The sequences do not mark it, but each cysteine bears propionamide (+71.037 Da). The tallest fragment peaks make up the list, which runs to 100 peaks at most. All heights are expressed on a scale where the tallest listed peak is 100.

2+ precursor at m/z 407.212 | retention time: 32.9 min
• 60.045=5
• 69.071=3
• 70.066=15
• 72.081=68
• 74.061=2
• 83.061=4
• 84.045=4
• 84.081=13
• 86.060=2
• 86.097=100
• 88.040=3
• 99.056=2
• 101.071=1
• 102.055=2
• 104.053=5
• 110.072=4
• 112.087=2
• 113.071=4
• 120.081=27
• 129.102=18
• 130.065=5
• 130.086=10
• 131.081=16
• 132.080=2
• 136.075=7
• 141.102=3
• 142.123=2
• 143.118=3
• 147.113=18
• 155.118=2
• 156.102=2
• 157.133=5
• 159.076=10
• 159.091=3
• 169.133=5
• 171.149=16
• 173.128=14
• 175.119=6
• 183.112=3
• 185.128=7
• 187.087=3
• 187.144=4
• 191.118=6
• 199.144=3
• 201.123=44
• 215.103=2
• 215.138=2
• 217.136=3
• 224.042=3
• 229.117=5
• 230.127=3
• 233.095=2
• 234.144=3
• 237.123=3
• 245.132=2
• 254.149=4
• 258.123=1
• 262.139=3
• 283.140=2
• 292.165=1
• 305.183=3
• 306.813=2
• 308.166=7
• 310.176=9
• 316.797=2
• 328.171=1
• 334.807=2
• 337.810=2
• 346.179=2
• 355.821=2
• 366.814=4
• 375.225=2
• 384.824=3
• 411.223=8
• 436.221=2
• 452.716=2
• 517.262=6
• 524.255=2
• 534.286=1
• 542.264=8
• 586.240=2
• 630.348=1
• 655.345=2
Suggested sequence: ASLMTYK
Probability: 0.98
Theoretical neutral mass: 812.4102 Da
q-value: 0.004
Neutral mass: 812.409 Da
Stretches of unproven order: A1-S2
Peak labels:
  60.045 S immonium
  74.061 T immonium
  84.081 K-NH3 immonium
  86.097 L/I immonium
  104.053 M immonium
  129.102 y1-H2O+
  130.086 y1-NH3+
  131.081 a2+
  136.075 Y immonium
  147.113 y1+
  159.076 b2+
  254.149 b3-H2O+
  292.165 y2-H2O+
  310.176 y2+
  346.179 internal-LMT
  411.223 y3+
  524.255 y4-H2O+
  542.264 y4+
  655.345 y5+

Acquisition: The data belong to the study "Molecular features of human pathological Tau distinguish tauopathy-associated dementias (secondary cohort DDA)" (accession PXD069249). The sample derives from Homo sapiens. Sample details: material: brain tissue, Brodmann area 39; extract: sarkosyl-insoluble fraction; clinical group: progressive supranuclear palsy. The proteins had been digested by trypsin. Fragment spectra were generated by HCD and measured on Q Exactive HF.